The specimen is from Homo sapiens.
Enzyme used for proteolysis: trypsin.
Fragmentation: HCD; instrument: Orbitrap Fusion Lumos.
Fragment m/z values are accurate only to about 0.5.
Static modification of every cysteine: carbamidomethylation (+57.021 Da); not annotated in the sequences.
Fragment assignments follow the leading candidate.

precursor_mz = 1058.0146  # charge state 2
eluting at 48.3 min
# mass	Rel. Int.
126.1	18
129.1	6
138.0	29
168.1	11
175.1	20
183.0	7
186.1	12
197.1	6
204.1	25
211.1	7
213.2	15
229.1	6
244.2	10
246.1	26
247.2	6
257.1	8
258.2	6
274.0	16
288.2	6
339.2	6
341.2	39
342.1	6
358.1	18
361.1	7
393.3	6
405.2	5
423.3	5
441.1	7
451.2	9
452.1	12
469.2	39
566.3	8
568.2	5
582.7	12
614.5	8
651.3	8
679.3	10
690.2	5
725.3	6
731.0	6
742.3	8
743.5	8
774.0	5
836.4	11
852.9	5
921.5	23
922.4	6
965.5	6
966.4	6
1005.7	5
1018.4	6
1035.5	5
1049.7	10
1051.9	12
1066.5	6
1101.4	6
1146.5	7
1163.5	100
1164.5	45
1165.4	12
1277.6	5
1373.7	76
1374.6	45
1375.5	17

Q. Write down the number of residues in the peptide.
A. 18 residues.

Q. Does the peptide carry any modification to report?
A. The answer is no.

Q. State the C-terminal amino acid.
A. Arginine, i.e. R.

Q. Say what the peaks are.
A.
* 175.1 = y1
* 361.1 = y3
* 836.4 = y7
* 965.5 = y8
* 1066.5 = y9
* 1163.5 = y10
* 582.7 = y10²⁺
* 1373.7 = y12
* 921.5 = y16²⁺
* 274.0 = b2
* 742.3 = b6
* 1146.5 = y10-NH3
* 725.3 = b6-NH3
* 246.1 = a2
* 1164.5 = y10 13C
* 1374.6 = y12 13C

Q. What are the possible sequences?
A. CLPDQQPIPTETFQVADR
Assignment confidence: 98%
Next best: none found

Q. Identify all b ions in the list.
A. b2 and b6.

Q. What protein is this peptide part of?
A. Semaphorin-7A (SEMA7A, O75326), residues 366 to 383.

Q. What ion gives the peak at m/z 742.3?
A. The identity of the m/z 742.3 peak is b6: the first 6 residues (CLPDQQ), charge 1+.